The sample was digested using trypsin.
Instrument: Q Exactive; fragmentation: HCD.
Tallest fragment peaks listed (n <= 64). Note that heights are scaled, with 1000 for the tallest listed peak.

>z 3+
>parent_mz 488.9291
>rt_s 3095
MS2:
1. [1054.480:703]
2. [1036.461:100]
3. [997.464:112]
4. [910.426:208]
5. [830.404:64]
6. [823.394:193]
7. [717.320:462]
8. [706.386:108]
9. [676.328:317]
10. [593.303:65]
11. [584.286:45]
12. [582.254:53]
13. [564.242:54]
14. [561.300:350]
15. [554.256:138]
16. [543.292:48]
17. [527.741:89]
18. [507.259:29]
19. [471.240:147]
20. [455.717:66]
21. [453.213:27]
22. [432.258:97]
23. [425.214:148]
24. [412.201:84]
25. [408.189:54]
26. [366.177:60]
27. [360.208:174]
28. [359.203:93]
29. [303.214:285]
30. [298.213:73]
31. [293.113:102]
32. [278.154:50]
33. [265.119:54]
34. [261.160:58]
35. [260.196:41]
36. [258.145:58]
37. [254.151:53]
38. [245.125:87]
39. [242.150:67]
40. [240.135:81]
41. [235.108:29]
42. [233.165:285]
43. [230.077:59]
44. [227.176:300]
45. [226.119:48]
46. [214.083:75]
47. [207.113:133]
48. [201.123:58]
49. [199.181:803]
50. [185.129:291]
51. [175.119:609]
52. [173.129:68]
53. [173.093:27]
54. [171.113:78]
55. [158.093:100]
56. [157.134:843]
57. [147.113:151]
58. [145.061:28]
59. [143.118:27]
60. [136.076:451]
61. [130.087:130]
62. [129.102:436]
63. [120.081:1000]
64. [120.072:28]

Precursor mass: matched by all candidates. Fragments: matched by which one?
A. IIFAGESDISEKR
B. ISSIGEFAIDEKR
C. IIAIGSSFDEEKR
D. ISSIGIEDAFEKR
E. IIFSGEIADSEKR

Candidate C: IIAIGSSFDEEKR.

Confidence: 99%
Fragment matches:
175.119 → y1
303.214 → y2
432.258 → y3
561.300 → y4
676.328 → y5
823.394 → y6
412.201 → y6²⁺
910.426 → y7
455.717 → y7²⁺
997.464 → y8
1054.480 → y9
527.741 → y9²⁺
584.286 → y10²⁺
227.176 → b2
298.213 → b3
158.093 → y1-NH3
543.292 → y4-H2O
1036.461 → y9-H2O
199.181 → a2
143.118 → IG-CO internal
145.061 → GS internal
157.134 → IA-CO internal
171.113 → IG internal
185.129 → IA internal
207.113 → SF-CO internal
235.108 → SF internal
240.135 → EK-H2O internal
242.150 → AIG internal
258.145 → EK internal
120.081 → Imm-F
Probably co-isolated: FLYEYSR, 2+, precursor 489.24. Ions: b2 261.160, y3 425.214, y4 554.256, y5 717.320, y6 830.404